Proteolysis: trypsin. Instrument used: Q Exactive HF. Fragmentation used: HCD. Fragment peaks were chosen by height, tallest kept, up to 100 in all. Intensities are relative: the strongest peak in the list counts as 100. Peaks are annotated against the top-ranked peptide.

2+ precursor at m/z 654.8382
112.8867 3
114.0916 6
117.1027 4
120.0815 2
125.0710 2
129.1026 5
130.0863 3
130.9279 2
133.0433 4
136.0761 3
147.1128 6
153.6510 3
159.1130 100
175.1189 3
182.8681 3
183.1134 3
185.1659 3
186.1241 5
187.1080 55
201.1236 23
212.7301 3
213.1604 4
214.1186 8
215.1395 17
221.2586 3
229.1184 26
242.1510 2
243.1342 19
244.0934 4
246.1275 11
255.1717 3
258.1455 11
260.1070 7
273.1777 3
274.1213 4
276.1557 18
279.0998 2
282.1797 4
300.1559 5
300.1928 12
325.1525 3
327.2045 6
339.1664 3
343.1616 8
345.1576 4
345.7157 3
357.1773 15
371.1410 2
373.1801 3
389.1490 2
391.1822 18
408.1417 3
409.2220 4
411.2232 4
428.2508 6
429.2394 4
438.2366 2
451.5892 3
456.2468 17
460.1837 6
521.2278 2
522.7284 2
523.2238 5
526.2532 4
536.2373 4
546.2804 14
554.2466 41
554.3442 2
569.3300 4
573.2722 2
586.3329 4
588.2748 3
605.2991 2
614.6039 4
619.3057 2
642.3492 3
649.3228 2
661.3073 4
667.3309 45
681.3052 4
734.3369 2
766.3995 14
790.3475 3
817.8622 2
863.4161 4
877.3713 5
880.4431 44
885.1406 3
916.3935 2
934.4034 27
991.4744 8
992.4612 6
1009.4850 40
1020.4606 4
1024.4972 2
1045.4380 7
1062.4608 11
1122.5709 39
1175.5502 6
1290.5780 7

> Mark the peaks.
147.1128 is y1 +K, 276.1557 is y2 +E, 391.1822 is y3 +D, 554.2466 is y4 +Y, 667.3309 is y5 +I, 766.3995 is y6 +V, 880.4431 is y7 +N, 1009.4850 is y8 +E, 1122.5709 is y9 +L, 187.1080 is b2 +SV, 300.1928 is b3 +L, 429.2394 is b4 +E, 642.3492 is b6 +NV, 129.1026 is y1-H2O, 130.0863 is y1-NH3, 258.1455 is y2-H2O, 536.2373 is y4-H2O, 649.3228 is y5-H2O, 863.4161 is y7-NH3, 991.4744 is y8-H2O, 992.4612 is y8-NH3, 282.1797 is b3-H2O, 411.2232 is b4-H2O, 526.2532 is b5-NH3, 159.1130 is a2, 185.1659 is VL-CO internal, 186.1241 is NV-CO internal, 213.1604 is VL internal, 214.1186 is NV internal, 215.1395 is LE-CO internal, 243.1342 is LE internal, 244.0934 is EN internal, 279.0998 is YD internal, 325.1525 is ENV-H2O internal, 327.2045 is NVI internal, 339.1664 is LEN-H2O internal, 343.1616 is ENV internal, 357.1773 is LEN internal, 408.1417 is YDE internal, 456.2468 is VLEN internal, 521.2278 is IYDE internal, 136.0761 is immonium Y

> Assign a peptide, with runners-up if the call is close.
SVLENVIYDEK
Match probability: 0.99

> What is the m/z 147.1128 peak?
Assignment for m/z 147.1128: y1, i.e. the last residue (K), charge 1+.